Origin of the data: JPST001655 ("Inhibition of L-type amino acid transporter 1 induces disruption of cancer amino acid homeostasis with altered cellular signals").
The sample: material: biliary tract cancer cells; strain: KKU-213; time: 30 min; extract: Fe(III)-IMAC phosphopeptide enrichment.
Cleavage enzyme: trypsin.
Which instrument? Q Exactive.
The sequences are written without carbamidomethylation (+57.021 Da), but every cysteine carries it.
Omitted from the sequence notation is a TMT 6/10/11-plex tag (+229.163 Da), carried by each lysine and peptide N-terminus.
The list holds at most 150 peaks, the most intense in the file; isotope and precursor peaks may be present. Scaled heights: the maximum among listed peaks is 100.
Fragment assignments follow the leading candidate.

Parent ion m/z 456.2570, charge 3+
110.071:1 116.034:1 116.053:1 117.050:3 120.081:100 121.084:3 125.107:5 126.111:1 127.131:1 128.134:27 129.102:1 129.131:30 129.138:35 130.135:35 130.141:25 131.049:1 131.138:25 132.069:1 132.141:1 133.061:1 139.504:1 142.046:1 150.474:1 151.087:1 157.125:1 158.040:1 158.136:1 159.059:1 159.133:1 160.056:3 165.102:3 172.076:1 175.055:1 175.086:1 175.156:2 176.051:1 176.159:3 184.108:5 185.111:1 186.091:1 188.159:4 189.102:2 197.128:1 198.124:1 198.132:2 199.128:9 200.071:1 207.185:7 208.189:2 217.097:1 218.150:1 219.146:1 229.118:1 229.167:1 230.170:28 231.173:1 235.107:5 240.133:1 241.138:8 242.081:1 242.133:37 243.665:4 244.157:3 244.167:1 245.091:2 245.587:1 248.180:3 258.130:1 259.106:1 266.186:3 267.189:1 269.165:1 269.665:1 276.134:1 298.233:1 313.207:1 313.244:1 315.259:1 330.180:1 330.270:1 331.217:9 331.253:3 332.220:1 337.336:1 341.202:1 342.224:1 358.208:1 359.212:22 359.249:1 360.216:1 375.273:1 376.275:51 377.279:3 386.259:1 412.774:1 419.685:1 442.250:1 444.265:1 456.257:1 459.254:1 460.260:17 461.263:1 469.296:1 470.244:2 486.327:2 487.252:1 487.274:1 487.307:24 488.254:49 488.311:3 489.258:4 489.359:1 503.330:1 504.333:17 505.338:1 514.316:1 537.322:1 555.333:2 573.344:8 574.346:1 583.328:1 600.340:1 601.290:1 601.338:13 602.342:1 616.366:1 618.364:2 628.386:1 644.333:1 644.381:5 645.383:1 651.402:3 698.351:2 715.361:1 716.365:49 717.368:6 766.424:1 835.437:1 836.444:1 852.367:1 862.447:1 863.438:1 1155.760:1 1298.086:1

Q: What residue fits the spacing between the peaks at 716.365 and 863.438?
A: Measured gap 147.073 versus residue mass 147.068: a match to phenylalanine (F).

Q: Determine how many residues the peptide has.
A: Residue count: 7.

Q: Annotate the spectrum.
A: 376.275 (y1 +K), 504.333 (y2 +Q), 651.402 (y3 +F), 766.424 (y4 +D), 359.212 (b1 +E), 488.254 (b2 +E), 601.338 (b3 +L), 716.365 (b4 +D), 863.438 (b5 +F), 359.249 (y1-NH3), 487.307 (y2-NH3), 244.157 (y2-NH3++), 470.244 (b2-H2O), 583.328 (b3-H2O), 698.351 (b4-H2O), 331.217 (a1), 460.260 (a2), 573.344 (a3), 835.437 (a5), 456.257 (prec+++), 229.118 (int. LD), 276.134 (int. FQ), 120.081 (F immonium), 230.170 (whole tag), 127.131 (tag reporter), 128.134 (tag reporter), 129.131 (tag reporter), 129.138 (tag reporter), 130.135 (tag reporter), 130.141 (tag reporter), 131.138 (tag reporter), 121.084 (F immonium iso1), 132.141 (tag reporter iso1), 231.173 (whole tag iso1), 332.220 (a1 iso1), 360.216 (b1 iso1), 377.279 (y1 iso1), 461.263 (a2 iso1), 488.311 (y2-NH3 iso1), 489.258 (b2 iso1), 505.338 (y2 iso1), 574.346 (a3 iso1), 602.342 (b3 iso1), 717.368 (b4 iso1), 836.444 (a5 iso1)

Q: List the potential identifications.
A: EELDFQK
Confidence: 0.99
Also possible: nothing close

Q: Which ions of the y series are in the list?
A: y1, y2, y3 and y4.